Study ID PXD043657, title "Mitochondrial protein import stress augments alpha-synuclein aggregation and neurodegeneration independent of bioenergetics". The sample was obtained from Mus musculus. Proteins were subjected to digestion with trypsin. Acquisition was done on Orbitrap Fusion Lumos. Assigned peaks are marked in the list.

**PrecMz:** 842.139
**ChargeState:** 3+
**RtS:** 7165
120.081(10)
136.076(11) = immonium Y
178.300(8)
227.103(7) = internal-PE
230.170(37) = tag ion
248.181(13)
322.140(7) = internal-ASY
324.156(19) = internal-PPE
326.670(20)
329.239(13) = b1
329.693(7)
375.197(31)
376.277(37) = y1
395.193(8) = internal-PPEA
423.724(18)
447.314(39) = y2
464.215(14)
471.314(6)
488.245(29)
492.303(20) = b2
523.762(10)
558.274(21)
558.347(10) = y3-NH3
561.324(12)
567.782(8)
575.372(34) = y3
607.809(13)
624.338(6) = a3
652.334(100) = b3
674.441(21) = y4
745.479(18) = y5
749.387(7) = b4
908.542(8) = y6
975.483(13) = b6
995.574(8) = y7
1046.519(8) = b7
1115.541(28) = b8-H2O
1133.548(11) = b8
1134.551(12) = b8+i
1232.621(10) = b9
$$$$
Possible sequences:
- [TMT6plex]-VYC[Carbamidomethyl]PPEASVLLASYAVQAK[TMT6plex], confident
Modifications: a TMT 6/10/11-plex tag on the N-terminus, carbamidomethylation on C3 and a TMT 6/10/11-plex tag on K19
Formula: C110[13C]8H188N24[15N]2O32S
Monoisotopic mass: 2523.3813 Da
Matched intensity: 69%
Bonds covered: 15 of 18
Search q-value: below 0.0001
Source protein: Merlin (Nf2, P46662)
Location: 131-149
Species: Mus musculus